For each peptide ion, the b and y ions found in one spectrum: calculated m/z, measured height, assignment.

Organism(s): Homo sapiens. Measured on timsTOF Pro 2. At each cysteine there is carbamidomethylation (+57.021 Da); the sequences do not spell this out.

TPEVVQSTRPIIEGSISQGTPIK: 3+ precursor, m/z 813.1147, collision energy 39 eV
258.163, 688 [y5++]
328.150, 281 [b3+]
357.250, 606 [y3+]
427.219, 632 [b4+]
499.767, 550 [b9++]
526.287, 513 [b5+]
643.377, 348 [y6+]
720.409, 730 [y14++]
725.899, 513 [b13++]
797.925, 378 [b15++]
798.459, 146 [y15++]
848.983, 999 [y16++]
892.499, 711 [y17++]
956.529, 599 [y18++]
962.013, 528 [b18++]
1006.063, 486 [y19++]
1168.645, 576 [y22++]

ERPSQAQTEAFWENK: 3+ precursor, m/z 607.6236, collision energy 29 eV
286.151, 534 [b2+]
449.723, 829 [b8++]
512.740, 57 [y8++]
514.244, 738 [b9++]
549.762, 766 [b10++]
576.278, 999 [y4+]
598.294, 551 [b5+]
669.331, 482 [b6+]
676.318, 545 [y11++]
794.383, 556 [y6+]
797.390, 619 [b7+]
923.426, 346 [y7+]

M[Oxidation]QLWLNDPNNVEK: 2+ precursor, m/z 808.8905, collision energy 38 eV
276.155, 999 [y2+]
389.185, 210 [b3+]
700.362, 485 [y6+]
929.432, 729 [y8+]
1042.516, 315 [y9+]
1341.680, 644 [y11+]

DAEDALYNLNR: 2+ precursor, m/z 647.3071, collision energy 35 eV
289.162, 311 [y2+]
316.114, 304 [b3+]
402.246, 210 [y3+]
431.141, 483 [b4+]
502.178, 384 [b5+]
516.289, 618 [y4+]
615.262, 200 [b6+]
679.352, 999 [y5+]
778.325, 179 [b7+]
792.436, 231 [y6+]
863.473, 304 [y7+]
978.500, 332 [y8+]
1005.452, 193 [b9+]
1107.543, 207 [y9+]
1178.580, 99 [y10+]

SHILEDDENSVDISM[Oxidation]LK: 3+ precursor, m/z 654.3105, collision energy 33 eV
225.098, 862 [b2+]
260.197, 398 [y2+]
290.658, 999 [b5++]
338.182, 480 [b3+]
407.232, 539 [y3+]
451.266, 749 [b4+]
454.742, 527 [y8++]
470.206, 476 [b8++]
494.264, 648 [y4+]
511.763, 679 [y9++]
570.744, 418 [b10++]
580.309, 589 [b5+]
607.348, 624 [y5+]
695.336, 765 [b6+]
722.375, 905 [y6+]
810.363, 581 [b7+]
812.375, 367 [y14++]
821.444, 769 [y7+]
851.367, 375 [b15++]
908.476, 269 [y8+]
939.405, 464 [b8+]
1022.519, 375 [y9+]
1053.448, 195 [b9+]
1140.480, 597 [b10+]

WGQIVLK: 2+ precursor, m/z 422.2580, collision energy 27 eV
244.108, 683 [b2+]
260.197, 602 [y2+]
359.265, 743 [y3+]
472.349, 178 [y4+]
485.251, 400 [b4+]
584.319, 343 [b5+]
600.408, 242 [y5+]
657.429, 999 [y6+]

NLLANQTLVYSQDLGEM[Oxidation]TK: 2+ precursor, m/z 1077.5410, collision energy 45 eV
341.218, 666 [b3+]
395.196, 504 [y3+]
526.298, 508 [b5+]
581.260, 437 [y5+]
654.357, 441 [b6+]
694.344, 999 [y6+]
755.405, 246 [b7+]
809.371, 291 [y7+]
868.489, 420 [b8+]
937.430, 870 [y8+]
967.557, 283 [b9+]
1024.462, 379 [y9+]
1130.620, 433 [b10+]
1187.525, 329 [y10+]

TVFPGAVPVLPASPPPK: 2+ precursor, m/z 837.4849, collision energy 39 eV
672.372, 342 [b7+]
693.393, 999 [y7+]
806.477, 664 [y8+]
1002.598, 526 [y10+]
1101.667, 624 [y11+]